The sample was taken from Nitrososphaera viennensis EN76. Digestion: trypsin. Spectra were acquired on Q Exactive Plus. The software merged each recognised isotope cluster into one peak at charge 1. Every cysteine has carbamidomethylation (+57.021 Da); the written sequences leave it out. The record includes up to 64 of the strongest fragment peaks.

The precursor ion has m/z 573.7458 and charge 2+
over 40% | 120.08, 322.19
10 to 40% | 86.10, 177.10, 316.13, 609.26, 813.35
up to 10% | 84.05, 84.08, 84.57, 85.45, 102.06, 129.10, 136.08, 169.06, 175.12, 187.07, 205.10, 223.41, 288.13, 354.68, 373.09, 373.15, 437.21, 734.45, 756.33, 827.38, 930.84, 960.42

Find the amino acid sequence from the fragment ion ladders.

The neutral mass is 1145.477 Da for the 2+ precursor at m/z 573.7458.

In the y series, reading runs from the C-terminus and begins at water plus a proton (19.018):
y1 175.12: +156.10 = R
y2 322.19: +147.07 = F
y3 437.21: +115.02 = D
y5 609.26: +172.05 = tentatively D + G, order unknown
y6 756.33: +147.07 = F
y7 813.35: +57.02 = G
y8 960.42: +147.07 = F
Delta (MH+ - last y): 186.06 = tentatively W, or A + D, or E + G, order unknown

So far the sequence reads [186.06 Da]FGF[172.05 Da]DFR, with masses in place of the unread parts.

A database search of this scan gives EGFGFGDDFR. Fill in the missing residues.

186.06 Da is EG, whose residues add up to 186.064.
172.05 Da is GD, whose residues add up to 172.048.
Its calculated mass is 1145.478 Da, and the precursor gives 1145.477.

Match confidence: 99%
Peak annotations:
imm E-H2O: 84.05
a1: 102.06
imm F: 120.08
b2-H2O: 169.06
y1: 175.12
internal-GF-CO: 177.10
b2: 187.07
internal-GF: 205.10
b3-H2O: 316.13
y2: 322.19
b4-H2O: 373.15
y3: 437.21
y5: 609.26
y6: 756.33
y7: 813.35
y8: 960.42